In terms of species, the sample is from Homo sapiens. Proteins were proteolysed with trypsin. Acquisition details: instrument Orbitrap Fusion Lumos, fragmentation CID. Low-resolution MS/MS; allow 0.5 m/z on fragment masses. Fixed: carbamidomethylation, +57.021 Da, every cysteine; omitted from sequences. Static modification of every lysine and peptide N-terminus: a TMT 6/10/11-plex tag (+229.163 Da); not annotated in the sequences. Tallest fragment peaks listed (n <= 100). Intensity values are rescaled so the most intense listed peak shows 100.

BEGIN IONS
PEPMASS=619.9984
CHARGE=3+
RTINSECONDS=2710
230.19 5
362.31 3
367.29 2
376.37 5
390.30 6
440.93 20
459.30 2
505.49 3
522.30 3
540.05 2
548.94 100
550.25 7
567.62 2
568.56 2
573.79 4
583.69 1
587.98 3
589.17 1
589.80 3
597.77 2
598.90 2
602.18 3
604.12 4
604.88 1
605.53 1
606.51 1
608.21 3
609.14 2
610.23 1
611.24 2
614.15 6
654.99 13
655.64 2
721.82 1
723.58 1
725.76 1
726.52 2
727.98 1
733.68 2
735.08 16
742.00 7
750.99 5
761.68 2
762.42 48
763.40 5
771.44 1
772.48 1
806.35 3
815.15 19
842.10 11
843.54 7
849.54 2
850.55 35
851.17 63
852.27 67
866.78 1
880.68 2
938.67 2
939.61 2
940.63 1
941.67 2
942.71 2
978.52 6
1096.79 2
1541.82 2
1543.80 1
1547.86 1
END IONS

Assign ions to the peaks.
[(362.31, "a1"), (376.37, "y1"), (390.30, "b1"), (440.93, "y3(2+)"), (505.49, "y4(2+)"), (522.30, "a2"), (548.94, "y5(2+)"), (550.25, "b2"), (614.15, "p-H2O(3+)"), (654.99, "y7(2+)"), (735.08, "y8(2+)"), (742.00, "b8(2+)"), (762.42, "b4"), (763.40, "b4 isotope"), (978.52, "b6"), (1096.79, "y5")]

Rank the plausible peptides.
CCPDSEFKK (secure)

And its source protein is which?
XIAP-associated factor 1 (XAF1, Q6GPH4), residues 172 to 180.

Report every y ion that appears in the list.
y1, y3, y4, y5, y7 and y8.